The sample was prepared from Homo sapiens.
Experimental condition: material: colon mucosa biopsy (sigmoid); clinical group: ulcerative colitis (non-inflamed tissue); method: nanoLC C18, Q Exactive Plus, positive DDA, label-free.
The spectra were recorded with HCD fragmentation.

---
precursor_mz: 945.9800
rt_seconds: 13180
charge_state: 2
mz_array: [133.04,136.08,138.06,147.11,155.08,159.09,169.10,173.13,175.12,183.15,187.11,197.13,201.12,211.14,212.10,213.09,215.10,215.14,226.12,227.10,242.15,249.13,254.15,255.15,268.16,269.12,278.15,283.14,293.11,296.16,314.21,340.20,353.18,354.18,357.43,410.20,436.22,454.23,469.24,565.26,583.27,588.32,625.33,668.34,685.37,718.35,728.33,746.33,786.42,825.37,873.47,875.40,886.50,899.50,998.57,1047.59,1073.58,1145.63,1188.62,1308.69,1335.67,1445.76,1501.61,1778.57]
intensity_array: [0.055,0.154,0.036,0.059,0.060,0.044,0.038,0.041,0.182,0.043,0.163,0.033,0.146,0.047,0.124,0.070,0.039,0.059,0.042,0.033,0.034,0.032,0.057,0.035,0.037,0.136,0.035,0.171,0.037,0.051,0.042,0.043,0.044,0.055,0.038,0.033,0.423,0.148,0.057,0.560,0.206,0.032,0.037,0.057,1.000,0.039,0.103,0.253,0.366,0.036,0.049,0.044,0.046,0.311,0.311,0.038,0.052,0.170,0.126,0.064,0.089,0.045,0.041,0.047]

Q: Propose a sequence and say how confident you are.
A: [Gln->pyro-Glu]-QALGTEYFVLTPPGTSAR, near certain

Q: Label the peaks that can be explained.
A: imm(Y) (136.08), a2+ (155.08), y1+ (175.12), internal LT-H2O (197.13), internal LT (215.14), internal ALG (242.15), a3+ (268.16), b3-H2O+ (278.15), b3+ (296.16), internal VLT (314.21), b4+ (353.18), b5-H2O+ (436.22), b5+ (454.23), b6-H2O+ (565.26), b6+ (583.27), y6+ (588.32), y7-NH3+ (668.34), y7+ (685.37), b7-H2O+ (728.33), b7+ (746.33), y8+ (786.42), b8-H2O+ (875.40), y9+ (899.50), y10+ (998.57), y11+ (1145.63), y12+ (1308.69)

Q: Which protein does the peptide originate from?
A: IgGFc-binding protein (FCGBP, Q9Y6R7), residues 137 to 154.

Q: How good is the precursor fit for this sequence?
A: Calculation gives m/z 945.9834, hence an error of -3.6 ppm.

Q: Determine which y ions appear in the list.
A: y1, y6, y7, y8, y9, y10, y11 and y12.

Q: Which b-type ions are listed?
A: b3, b4, b5, b6 and b7.